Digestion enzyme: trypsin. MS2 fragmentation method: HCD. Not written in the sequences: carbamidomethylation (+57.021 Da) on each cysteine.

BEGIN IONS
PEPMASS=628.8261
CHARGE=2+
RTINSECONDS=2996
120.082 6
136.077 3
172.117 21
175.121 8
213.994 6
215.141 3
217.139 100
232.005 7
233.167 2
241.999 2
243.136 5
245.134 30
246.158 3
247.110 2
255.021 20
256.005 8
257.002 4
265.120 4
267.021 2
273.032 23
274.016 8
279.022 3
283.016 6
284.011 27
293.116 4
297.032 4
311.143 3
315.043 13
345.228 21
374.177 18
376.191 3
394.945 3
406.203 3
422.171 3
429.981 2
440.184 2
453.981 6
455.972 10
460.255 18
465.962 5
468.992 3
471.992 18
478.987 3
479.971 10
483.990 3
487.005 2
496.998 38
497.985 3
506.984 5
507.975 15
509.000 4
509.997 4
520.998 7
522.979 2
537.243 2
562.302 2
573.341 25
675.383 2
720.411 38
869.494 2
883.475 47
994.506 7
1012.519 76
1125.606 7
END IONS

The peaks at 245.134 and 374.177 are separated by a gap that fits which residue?
The gap amounts to 129.043; the matching residue is glutamate (E) at residue mass 129.043.

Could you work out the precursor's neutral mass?
The calculation (m/z − 1.00728) × 2 returns 1255.638 Da.

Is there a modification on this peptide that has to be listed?
None to report.

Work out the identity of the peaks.
175.12 y_1, 246.16 y_2, 345.23 y_3, 460.26 y_4, 573.34 y_5, 720.41 y_6, 883.48 y_7, 1012.52 y_8, 1125.61 y_9, 245.13 b_2, 374.18 b_3, 537.24 b_4, 994.51 y_8-H2O, 217.14 a_2, 215.14 IE-CO internal, 243.14 IE internal, 265.12 EY-CO internal, 293.12 EY internal, 311.14 YF internal, 376.19 FID internal, 406.20 IEY internal, 440.18 EYF internal, 120.08 imm. F, 136.08 imm. Y

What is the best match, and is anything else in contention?
- MIEYFIDVAR | 99%

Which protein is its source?
Ras-GEF domain-containing family member 1B (RASGEF1B, Q0VAM2), residues 285 to 294.

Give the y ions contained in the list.
y1, y2, y3, y4, y5, y6, y7, y8 and y9.

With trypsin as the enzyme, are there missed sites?
None were missed.

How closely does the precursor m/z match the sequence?
The m/z calculates to 628.8208, so the error is +8.4 ppm.